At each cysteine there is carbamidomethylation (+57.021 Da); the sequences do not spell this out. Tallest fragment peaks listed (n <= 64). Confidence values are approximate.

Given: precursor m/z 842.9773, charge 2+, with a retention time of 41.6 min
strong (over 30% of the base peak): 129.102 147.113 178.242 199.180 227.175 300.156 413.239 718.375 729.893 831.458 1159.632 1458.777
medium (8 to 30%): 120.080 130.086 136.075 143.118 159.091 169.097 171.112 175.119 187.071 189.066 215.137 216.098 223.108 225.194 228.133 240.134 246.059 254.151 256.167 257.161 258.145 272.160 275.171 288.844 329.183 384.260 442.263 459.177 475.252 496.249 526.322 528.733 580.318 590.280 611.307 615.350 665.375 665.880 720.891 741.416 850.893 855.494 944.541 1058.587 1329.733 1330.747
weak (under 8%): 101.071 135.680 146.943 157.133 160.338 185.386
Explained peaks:
147.113	y1 +K
275.171	y2 +Q
475.252	y4 +EA
590.280	y5 +D
718.375	y6 +K
831.458	y7 +I
944.541	y8 +I
1058.587	y9 +N
1159.632	y10 +T
580.318	y10 2+
1329.733	y12 +GI
665.375	y12 2+
1458.777	y13 +E
729.893	y13 2+
227.175	b2 +LI
413.239	b4 +EG
526.322	b5 +I
741.416	b7 +TN
129.102	y1-H2O
130.086	y1-NH3
257.161	y2-H2O
258.145	y2-NH3
329.183	y3-NH3
720.891	y13-H2O 2+
199.180	a2
143.118	int GI-CO
171.112	int GI
187.071	int EG
215.137	int IT
216.098	int TN
228.133	int NI
254.151	int GIT-H2O
272.160	int GIT
300.156	int IEG
442.263	int ITNI
101.071	imm(Q)
665.880	y12 2+ isotope
1330.747	y12 isotope
Candidates, best first:
1. LIEGITNIIKDEAQK, 99%
Chemical formula: C74H129N19O25
Monoisotopic mass: 1683.9407 Da
Mass error: -0.4 ppm
Backbone bonds with an ion: 12 of 14
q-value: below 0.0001
Measured neutral mass: 1683.940 Da

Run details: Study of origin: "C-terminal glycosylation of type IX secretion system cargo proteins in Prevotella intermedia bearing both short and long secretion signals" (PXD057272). Derived from Prevotella intermedia ATCC 25611 = DSM 20706. Proteolysis was carried out with trypsin. MS instrument: Orbitrap Fusion Lumos.